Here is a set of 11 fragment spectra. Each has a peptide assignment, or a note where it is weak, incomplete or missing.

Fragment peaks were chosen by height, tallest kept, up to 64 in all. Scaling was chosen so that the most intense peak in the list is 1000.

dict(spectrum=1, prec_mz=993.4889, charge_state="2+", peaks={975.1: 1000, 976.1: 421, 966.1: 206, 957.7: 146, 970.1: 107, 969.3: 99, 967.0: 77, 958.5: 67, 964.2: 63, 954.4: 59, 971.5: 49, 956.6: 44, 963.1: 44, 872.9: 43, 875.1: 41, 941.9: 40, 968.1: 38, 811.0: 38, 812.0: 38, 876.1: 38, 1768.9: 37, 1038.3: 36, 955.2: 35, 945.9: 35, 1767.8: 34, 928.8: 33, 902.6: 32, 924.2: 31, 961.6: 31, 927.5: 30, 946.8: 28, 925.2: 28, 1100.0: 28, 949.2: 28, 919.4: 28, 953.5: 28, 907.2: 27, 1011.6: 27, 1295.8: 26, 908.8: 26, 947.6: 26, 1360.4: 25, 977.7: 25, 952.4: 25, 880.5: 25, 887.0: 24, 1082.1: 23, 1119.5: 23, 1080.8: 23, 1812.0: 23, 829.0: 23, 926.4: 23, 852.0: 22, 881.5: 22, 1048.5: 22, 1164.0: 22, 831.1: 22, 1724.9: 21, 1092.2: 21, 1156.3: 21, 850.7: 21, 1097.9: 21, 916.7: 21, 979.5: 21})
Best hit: no confident match

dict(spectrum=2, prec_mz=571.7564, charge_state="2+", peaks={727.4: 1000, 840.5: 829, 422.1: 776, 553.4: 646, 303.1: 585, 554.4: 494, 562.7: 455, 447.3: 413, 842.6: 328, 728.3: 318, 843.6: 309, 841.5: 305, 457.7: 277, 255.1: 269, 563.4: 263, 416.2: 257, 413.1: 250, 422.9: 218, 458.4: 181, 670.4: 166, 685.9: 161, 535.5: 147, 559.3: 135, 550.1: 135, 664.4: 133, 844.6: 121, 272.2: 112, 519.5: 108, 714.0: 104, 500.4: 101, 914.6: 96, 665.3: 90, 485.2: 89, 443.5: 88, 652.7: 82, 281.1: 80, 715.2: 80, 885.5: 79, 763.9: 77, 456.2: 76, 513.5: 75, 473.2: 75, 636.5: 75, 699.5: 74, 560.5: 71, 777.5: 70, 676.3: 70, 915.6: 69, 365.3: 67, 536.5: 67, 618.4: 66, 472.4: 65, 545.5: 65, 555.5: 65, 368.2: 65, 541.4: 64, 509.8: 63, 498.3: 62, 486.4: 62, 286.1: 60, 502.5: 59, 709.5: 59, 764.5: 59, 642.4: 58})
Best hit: NGMLGGDYSTK
ID confidence: 80%
Ion assignments: 498.3 -> y4+ | 670.4 -> y6+ | 727.4 -> y7+ | 840.5 -> y8+ | 303.1 -> b3+ | 416.2 -> b4+ | 473.2 -> b5+ | 286.1 -> b3-NH3+ | 456.2 -> b5-NH3+ | 562.7 -> precursor-H2O++ | 728.3 -> y7+ 13C | 841.5 -> y8+ 13C

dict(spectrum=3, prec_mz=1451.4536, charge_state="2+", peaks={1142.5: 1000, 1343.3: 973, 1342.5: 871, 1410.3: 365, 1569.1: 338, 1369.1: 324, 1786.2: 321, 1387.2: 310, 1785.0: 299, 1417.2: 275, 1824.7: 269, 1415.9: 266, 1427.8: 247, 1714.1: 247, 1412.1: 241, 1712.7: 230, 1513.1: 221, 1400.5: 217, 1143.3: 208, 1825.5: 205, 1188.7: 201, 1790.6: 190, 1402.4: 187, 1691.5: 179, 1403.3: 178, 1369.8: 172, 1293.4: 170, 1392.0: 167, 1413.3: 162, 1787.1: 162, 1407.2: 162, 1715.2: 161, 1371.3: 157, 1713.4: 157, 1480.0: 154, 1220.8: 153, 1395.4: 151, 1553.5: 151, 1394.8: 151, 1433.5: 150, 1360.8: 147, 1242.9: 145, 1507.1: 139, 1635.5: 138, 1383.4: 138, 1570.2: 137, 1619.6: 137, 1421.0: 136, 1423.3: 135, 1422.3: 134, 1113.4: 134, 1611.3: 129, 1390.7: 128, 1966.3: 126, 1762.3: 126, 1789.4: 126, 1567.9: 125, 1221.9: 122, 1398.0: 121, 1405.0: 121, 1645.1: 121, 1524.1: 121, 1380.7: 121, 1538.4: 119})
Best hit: no peptide assigned

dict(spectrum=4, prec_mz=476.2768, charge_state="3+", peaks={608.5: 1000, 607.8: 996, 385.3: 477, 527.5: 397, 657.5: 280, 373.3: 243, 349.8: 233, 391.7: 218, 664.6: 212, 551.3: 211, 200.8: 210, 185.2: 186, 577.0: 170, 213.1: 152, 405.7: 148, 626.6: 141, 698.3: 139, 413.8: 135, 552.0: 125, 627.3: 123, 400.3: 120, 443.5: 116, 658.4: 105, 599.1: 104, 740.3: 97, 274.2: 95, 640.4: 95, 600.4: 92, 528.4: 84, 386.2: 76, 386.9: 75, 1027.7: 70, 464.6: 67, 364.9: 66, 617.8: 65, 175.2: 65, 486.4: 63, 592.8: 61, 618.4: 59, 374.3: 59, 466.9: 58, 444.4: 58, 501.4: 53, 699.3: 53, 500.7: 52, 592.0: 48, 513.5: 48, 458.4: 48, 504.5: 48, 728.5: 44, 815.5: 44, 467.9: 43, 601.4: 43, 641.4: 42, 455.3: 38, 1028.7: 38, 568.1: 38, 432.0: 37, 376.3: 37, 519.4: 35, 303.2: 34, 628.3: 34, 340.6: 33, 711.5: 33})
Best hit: VLLTLDEKDPKR
ID confidence: 90%
Modifications: none
Elemental formula: C63H111N17O20
Explained intensity: 32%
Ion assignments: 175.2 -> y1+ | 303.2 -> y2+ | 400.3 -> y3+ | 200.8 -> y3++ | 386.9 -> y6++ | 500.7 -> y8++ | 551.3 -> y9++ | 607.8 -> y10++ | 405.7 -> y10+++ | 664.6 -> y11++ | 443.5 -> y11+++ | 213.1 -> b2+ | 1027.7 -> b9+ | 185.2 -> a2+ | 1028.7 -> b9+ 13C

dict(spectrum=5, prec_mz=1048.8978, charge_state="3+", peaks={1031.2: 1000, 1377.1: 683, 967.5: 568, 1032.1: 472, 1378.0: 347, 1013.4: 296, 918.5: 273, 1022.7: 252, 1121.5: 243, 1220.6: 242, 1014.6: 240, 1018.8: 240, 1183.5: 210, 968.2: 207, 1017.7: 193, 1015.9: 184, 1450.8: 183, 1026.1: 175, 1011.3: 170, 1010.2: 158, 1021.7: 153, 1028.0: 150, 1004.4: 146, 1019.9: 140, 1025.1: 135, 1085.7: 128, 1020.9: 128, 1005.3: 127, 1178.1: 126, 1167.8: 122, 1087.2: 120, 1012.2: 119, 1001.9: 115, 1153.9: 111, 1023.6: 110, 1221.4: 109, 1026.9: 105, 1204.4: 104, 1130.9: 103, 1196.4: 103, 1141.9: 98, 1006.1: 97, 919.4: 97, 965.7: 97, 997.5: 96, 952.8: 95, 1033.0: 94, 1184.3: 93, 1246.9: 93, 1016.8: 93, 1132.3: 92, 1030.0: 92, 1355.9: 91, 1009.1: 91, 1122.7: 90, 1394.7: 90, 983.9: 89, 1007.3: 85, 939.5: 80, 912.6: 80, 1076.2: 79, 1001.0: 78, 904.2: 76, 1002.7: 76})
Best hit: no reliable match

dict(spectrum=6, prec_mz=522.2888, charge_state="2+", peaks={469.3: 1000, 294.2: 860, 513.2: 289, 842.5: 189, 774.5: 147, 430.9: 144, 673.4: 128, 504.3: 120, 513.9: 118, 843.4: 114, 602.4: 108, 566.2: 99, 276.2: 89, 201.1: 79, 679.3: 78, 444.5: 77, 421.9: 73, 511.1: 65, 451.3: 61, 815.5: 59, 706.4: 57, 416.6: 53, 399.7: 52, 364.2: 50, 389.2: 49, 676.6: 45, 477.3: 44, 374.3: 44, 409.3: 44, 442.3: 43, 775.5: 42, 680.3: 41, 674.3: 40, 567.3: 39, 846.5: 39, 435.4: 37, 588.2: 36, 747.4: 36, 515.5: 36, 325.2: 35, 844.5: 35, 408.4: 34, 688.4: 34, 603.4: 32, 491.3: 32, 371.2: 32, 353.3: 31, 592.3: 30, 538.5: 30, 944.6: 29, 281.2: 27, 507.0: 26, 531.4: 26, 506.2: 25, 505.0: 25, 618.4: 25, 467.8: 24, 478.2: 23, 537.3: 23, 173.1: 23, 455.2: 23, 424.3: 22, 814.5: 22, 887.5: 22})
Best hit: none found

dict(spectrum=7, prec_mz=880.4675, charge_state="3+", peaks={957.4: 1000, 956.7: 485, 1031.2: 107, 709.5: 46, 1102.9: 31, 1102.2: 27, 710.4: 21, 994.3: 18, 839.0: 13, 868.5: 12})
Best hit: unknown

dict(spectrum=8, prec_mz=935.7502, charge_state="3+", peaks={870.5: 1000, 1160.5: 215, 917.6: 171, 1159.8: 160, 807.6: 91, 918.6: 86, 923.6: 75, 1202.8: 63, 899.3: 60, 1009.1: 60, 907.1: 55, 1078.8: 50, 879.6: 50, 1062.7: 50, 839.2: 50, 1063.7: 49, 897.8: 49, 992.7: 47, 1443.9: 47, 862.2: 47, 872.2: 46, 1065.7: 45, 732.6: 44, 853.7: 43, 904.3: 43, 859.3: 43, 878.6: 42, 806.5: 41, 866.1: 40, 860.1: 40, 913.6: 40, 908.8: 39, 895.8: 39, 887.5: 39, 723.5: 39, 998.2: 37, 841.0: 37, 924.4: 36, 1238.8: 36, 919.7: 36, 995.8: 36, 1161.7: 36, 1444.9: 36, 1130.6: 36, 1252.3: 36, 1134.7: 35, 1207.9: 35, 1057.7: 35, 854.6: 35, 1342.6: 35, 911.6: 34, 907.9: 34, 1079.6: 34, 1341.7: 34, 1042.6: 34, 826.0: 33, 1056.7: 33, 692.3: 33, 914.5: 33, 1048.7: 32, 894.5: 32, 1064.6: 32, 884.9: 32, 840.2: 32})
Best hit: unassigned

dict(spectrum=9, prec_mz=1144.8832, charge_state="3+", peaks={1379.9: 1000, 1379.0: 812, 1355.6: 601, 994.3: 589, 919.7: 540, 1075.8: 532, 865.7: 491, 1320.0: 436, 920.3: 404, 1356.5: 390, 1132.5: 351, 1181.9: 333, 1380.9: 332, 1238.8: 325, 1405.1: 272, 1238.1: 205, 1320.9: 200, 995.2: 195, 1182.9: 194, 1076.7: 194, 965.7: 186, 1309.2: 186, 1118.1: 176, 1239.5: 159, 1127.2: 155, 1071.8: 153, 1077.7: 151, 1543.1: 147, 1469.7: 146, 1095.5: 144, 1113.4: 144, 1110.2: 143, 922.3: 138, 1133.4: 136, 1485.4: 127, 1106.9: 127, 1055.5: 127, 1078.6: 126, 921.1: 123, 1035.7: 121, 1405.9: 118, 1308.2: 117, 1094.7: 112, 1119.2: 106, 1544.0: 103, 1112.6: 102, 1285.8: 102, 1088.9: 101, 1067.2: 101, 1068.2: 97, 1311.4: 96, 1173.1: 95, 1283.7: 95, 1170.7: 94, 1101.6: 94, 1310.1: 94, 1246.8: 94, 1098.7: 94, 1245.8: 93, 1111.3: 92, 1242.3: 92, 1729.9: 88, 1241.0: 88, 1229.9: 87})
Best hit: SNM[+15.9949]M[+15.9949]EVAYLVLYGSLPTQSQLSVFHEAVMR
ID confidence: 90%
Modifications: oxidation on M3 and oxidation on M4
Elemental formula: C151H238N38O47S3
Explained intensity: 33%
Ion assignments: 1729.9 -> y15+ | 865.7 -> y15++ | 922.3 -> y16++ | 965.7 -> y17++ | 994.3 -> y18++ | 1075.8 -> y19++ | 1132.5 -> y20++ | 1181.9 -> y21++ | 1238.1 -> y22++ | 1320.0 -> y23++ | 1355.6 -> y24++ | 1405.1 -> y25++ | 1543.1 -> y27++ | 1283.7 -> b11+

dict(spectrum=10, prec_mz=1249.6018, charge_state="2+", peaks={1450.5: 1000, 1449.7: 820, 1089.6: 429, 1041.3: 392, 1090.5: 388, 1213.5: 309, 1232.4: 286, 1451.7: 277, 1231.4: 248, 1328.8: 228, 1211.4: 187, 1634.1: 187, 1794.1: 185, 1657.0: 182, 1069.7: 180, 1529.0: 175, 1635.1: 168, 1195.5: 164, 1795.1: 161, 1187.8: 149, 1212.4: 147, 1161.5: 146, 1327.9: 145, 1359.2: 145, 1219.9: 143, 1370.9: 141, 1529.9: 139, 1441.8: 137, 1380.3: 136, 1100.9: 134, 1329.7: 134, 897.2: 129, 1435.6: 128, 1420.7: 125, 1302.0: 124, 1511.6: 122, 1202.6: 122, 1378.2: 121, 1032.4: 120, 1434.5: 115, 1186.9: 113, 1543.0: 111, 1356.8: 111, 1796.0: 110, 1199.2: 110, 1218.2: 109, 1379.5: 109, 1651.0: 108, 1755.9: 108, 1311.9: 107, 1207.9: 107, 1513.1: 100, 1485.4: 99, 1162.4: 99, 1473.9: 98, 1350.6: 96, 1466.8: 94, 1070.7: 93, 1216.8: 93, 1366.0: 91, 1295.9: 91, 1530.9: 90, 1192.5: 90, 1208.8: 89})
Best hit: GC[+57.0215]TVPDIVNTIC[+57.0215]VTSIQAM[+15.9949]QFK
ID confidence: 90%
Modifications: carbamidomethylation on C2, carbamidomethylation on C12 and oxidation on M19
Elemental formula: C106H176N28O35S3
Explained intensity: 14%
Ion assignments: 1069.7 -> y9+ | 1328.8 -> y11+ | 1441.8 -> y12+ | 1543.0 -> y13+ | 1657.0 -> y14+ | 1755.9 -> y15+ | 1041.3 -> y18++ | 1070.7 -> y9+ 13C | 1329.7 -> y11+ 13C

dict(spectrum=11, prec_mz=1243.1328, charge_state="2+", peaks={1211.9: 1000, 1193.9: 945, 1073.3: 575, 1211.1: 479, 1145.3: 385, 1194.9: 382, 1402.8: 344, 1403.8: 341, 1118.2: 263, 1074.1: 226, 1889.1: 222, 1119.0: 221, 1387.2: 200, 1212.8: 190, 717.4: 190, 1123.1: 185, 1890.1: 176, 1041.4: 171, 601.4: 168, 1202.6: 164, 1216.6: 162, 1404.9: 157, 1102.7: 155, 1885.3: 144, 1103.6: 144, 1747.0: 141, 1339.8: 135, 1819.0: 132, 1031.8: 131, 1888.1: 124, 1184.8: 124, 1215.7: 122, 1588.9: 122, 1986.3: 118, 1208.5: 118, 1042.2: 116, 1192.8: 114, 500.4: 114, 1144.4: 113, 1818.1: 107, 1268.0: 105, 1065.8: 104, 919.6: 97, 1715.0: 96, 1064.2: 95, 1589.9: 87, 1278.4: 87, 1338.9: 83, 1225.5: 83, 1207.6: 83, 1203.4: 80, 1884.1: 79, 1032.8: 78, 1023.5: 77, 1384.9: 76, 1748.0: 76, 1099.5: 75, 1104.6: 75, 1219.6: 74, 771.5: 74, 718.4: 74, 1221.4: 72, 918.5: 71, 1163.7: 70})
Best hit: LQVPMVAGTWPAAWM[+15.9949]LPTTDKR
ID confidence: 90%
Modifications: oxidation on M15
Elemental formula: C113H177N29O30S2
Explained intensity: 22%
Ion assignments: 717.4 -> y6+ | 1402.8 -> y12+ | 1588.9 -> y13+ | 1747.0 -> y15+ | 1818.1 -> y16+ | 1073.3 -> y19++ | 1216.6 -> y10-H2O+ | 1384.9 -> y12-H2O+ | 1064.2 -> y19-H2O++ | 718.4 -> y6+ 13C | 1403.8 -> y12+ 13C | 1589.9 -> y13+ 13C | 1748.0 -> y15+ 13C | 1819.0 -> y16+ 13C

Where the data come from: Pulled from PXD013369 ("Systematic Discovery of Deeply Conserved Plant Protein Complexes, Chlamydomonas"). Species sampled: Chlamydomonas reinhardtii. Conditions of this sample: run type: fraction series; strain: UTEX 2337 (cell wall-less); material: whole cells; extract: nuclear extract (CelLytic PN kit); method: size exclusion fractionation (BioSep-SEC-s4000), Orbitrap Fusion; fraction: 34. Protease used: trypsin. Fragment tolerance: 0.5 m/z.